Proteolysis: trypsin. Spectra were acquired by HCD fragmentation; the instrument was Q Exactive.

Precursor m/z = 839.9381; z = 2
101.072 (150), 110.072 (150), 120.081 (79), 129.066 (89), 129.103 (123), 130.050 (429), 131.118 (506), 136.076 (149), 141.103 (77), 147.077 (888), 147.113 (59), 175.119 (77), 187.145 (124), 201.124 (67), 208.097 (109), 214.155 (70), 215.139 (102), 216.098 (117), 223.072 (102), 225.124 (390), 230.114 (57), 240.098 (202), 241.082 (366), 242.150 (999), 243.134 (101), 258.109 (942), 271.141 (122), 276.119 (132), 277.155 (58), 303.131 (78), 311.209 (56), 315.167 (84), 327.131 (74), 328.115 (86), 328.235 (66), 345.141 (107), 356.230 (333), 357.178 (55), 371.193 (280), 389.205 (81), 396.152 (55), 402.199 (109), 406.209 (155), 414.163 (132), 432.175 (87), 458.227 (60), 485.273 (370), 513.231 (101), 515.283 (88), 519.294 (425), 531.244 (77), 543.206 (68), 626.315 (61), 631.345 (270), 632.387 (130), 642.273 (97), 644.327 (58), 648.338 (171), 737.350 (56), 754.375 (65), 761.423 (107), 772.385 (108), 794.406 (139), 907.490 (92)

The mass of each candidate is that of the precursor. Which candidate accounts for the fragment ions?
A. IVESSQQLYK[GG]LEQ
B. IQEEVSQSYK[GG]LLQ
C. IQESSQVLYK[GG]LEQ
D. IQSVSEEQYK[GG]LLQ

(C)
Matching b and y ions: 8 for A, 3 for B, 10 for C and 5 for D.

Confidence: 0.98
Marked peaks:
101.07,imm(Q)
129.07,y1-H2O
130.05,y1-NH3
136.08,imm(Y)
147.08,y1
214.16,a2
215.14,int LE-CO
216.10,int SQ
225.12,b2-NH3
242.15,b2
243.13,int LE
258.11,y2-H2O
276.12,y2
277.16,int LY
303.13,int SSQ
315.17,int SQV
327.13,int QES-H2O
328.24,int K[GG]L-CO
345.14,int QES
356.23,int K[GG]L
371.19,b3
389.21,y3
402.20,int SSQV
406.21,int YK[GG]
432.18,int QESS
458.23,b4
485.27,int K[GG]LE
519.29,int LYK[GG]
631.35,y4
648.34,int YK[GG]LE
754.38,b7-H2O
772.39,b7
794.41,y5
907.49,y6